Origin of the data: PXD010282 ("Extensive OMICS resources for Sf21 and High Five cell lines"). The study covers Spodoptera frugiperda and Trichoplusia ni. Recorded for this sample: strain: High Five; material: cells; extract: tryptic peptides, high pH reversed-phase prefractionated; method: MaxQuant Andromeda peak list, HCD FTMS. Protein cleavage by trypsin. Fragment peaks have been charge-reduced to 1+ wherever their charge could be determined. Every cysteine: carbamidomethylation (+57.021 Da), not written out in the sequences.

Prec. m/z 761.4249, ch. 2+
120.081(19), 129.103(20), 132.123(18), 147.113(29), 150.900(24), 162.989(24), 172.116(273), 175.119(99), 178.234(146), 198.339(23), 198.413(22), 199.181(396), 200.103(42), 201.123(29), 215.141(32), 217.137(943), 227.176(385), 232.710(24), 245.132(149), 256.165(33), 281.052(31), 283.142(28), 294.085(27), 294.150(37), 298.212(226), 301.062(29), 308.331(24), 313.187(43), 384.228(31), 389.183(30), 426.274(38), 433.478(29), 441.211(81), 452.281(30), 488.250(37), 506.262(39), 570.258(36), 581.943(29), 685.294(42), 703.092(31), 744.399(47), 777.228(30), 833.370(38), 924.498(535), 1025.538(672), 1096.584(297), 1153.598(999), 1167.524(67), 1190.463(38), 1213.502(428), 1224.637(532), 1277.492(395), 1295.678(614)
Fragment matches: y1+ = 175.119 | y7+ = 924.498 | y8+ = 1025.538 | y9+ = 1096.584 | y10+ = 1153.598 | y11+ = 1224.637 | y12+ = 1295.678 | b2+ = 227.176 | b3+ = 298.212 | b5+ = 426.274 | y6-NH3+ = 744.399 | a2+ = 199.181 | int. AAG = 200.103 | int. LAA = 256.165 | int. LAAG = 313.187 | int. PYQ = 389.183 | int. PYQV = 488.250
Rank 1: LLAAGATYPYQVVR, probability 0.85; LIAAGATYPYQVVR, probability 0.10
The I/L forms fit the peaks equally well.
Molecular formula: C71H112N18O19
Precursor error: +0.1 ppm
Share of listed intensity explained: 60%
Bonds covered: 7 of 13
Observed mass: 1520.835 Da
Residues whose order the peaks leave open: Y8-V13